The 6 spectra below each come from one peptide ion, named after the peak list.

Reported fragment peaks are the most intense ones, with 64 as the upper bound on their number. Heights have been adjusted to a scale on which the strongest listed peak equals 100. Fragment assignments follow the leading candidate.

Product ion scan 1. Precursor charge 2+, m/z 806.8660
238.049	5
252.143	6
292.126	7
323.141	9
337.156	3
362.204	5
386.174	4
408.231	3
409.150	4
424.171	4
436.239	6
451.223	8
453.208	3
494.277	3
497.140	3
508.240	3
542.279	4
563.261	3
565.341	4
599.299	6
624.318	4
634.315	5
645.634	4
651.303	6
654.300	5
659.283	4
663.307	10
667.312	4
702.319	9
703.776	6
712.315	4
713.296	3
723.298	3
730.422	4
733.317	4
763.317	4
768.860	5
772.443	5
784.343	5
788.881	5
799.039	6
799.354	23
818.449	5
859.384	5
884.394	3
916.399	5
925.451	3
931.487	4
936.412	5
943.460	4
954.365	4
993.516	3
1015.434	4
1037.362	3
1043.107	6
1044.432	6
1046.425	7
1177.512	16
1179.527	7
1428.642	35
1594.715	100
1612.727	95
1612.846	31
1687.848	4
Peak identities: y3 at 362.204, y9 at 1177.512, b3 at 323.141, b4 at 436.239, b5 at 599.299, b7 at 859.384, b6-H2O at 712.315, b6-NH3 at 713.296
Peptide candidates:
1. QGHIYMEMNFTNK	very likely, 90%
Modified residues: none | Bond coverage: 5 of 12 | From protein: AP-2 complex subunit beta (AP2B1, P63010) | Protein's organism: Homo sapiens | Neutral mass: 1611.717 Da

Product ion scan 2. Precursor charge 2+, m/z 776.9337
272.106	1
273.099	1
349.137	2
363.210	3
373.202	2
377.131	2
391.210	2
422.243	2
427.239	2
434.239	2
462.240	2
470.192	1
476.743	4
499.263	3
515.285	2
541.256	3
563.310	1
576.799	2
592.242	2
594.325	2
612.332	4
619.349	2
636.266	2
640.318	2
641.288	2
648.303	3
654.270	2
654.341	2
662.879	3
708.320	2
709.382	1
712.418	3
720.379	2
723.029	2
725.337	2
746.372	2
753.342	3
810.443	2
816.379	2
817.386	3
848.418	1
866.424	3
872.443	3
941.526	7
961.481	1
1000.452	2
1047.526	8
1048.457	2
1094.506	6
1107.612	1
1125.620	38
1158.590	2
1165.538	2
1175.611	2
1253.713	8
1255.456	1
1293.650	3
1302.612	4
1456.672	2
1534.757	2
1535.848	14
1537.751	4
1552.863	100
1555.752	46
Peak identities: y9 at 941.526, y11 at 1125.620, y11++ at 563.310, y12 at 1253.713, y13++ at 662.879, y14++ at 712.418, b6 at 612.332, b7 at 709.382, b10++ at 476.743, b11++ at 541.256, b13 at 1293.650, y11-H2O at 1107.612, b6-H2O at 594.325, precursor at 1552.863
Peptide candidates:
1. EVAKPSPGEGEVLLK	near certain, 99%
Modified residues: none | Bond coverage: 9 of 14 | From protein: Quinone oxidoreductase PIG3 (TP53I3, Q53FA7) | Protein's organism: Homo sapiens | Neutral mass: 1551.853 Da

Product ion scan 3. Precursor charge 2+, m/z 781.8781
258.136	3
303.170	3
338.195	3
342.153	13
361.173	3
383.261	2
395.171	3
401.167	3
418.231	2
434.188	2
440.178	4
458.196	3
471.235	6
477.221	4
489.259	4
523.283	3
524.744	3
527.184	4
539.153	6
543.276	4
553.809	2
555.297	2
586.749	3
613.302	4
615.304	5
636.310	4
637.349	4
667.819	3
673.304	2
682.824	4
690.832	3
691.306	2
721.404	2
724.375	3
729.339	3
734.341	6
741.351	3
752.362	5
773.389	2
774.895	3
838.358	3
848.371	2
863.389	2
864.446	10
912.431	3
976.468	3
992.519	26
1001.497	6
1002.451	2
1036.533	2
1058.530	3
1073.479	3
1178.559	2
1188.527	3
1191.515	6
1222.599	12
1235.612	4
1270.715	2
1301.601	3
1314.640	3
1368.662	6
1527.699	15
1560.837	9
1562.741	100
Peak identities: y4 at 489.259, y7 at 864.446, y8 at 1001.497, y9 at 1058.530, y11 at 1368.662, b3 at 342.153, b10 at 1188.527, b11 at 1301.601, y6-NH3 at 734.341, precursor at 1562.741
Peptide candidates:
1. GHFYGHLDFNLDK	very likely, 90%
Modified residues: none | Bond coverage: 8 of 12 | From protein: Glycogen [starch] synthase, muscle (GYS1, P13807) | Protein's organism: Homo sapiens | Neutral mass: 1561.742 Da

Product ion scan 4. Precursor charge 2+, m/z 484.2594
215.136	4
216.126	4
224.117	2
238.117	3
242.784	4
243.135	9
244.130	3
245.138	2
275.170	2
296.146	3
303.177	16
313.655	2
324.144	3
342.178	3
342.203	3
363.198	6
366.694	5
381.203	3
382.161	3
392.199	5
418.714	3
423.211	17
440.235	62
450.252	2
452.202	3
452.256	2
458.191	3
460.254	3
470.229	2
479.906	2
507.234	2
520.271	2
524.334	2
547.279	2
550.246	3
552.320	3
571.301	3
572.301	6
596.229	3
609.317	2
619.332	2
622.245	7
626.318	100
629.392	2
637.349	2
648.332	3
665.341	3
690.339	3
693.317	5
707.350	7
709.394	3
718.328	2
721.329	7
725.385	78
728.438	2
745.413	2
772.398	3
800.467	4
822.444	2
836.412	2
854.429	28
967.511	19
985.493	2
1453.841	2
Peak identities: y3 at 303.177, y4 at 440.235, y5 at 626.318, y6 at 725.385, y6++ at 363.198, y7 at 854.429, b2 at 243.135, b3 at 342.203, b5 at 665.341, y4-NH3 at 423.211, y7-H2O at 836.412, y7-H2O++ at 418.714, a2 at 215.136, a5 at 637.349, precursor at 967.511, WH internal at 324.144, WHAG internal at 452.202
Peptide candidates:
1. LEVWHAGR	near certain, 99%
Modified residues: none | Bond coverage: 5 of 7 | From protein: Soluble scavenger receptor cysteine-rich domain-containing protein SSC5D (SSC5D, A1L4H1) | Protein's organism: Homo sapiens | Neutral mass: 966.504 Da

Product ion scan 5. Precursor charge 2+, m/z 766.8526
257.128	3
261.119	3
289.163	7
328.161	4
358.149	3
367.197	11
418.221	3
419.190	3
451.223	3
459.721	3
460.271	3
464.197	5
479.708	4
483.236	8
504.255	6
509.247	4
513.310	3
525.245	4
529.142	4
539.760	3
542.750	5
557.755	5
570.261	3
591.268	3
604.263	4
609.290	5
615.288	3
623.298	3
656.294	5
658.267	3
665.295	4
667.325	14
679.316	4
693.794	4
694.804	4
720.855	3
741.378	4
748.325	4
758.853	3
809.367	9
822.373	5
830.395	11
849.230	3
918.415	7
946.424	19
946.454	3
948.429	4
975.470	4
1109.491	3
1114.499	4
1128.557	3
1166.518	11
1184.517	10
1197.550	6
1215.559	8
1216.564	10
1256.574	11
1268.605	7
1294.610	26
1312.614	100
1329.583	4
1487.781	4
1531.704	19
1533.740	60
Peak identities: y3 at 367.197, y4 at 504.255, y5 at 667.325, y6 at 830.395, y8 at 1114.499, y8++ at 557.755, y9 at 1215.559, y10 at 1312.614, b4 at 419.190, b9 at 1166.518, b10 at 1329.583, b10++ at 665.295, b11++ at 693.794, y9-H2O at 1197.550, y10-H2O at 1294.610, b10-H2O++ at 656.294, HYG internal at 358.149, PTFH internal at 483.236, PTFHYY internal at 809.367, y9 iso1 at 1216.564
Peptide candidates:
1. GYPTFHYYHYGK	near certain, 99%
Modified residues: none | Bond coverage: 9 of 11 | From protein: Protein disulfide-isomerase A5 (PDIA5, Q14554) | Protein's organism: Homo sapiens | Neutral mass: 1531.691 Da

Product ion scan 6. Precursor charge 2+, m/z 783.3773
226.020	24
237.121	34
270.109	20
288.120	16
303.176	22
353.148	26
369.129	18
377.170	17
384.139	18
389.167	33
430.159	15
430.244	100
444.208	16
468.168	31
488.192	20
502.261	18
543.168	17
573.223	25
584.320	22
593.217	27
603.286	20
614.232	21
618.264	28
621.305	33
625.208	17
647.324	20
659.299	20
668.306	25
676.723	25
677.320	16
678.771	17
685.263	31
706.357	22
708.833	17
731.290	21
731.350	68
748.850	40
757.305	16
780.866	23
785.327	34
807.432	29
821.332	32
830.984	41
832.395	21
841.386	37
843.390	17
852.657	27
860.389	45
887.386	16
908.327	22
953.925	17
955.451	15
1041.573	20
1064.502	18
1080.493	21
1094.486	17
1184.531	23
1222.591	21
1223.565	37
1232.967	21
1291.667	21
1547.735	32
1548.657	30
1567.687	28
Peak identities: y3 at 430.244, y5 at 706.357, y8 at 1064.502, y10 at 1222.591, b5 at 502.261, b7 at 731.350, b8 at 860.389, y10-NH3++ at 603.286, b8-NH3 at 843.390, TEG-H2O internal at 270.109, TEG internal at 288.120, TEGT internal at 389.167
Peptide candidates:
1. ITEGTTQEEFPWK	very likely, 90%
Modified residues: none | Bond coverage: 5 of 12 | From protein: Versican core protein (VCAN, P13611) | Protein's organism: Homo sapiens | Neutral mass: 1564.740 Da

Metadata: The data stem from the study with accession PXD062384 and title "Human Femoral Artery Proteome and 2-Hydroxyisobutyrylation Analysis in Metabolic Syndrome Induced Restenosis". The sample is from Homo sapiens. Digestion was done with trypsin. Data were collected on timsTOF Pro. These are deconvoluted peaks, so an ion of higher charge, the precursor included, can appear at its 1+ m/z.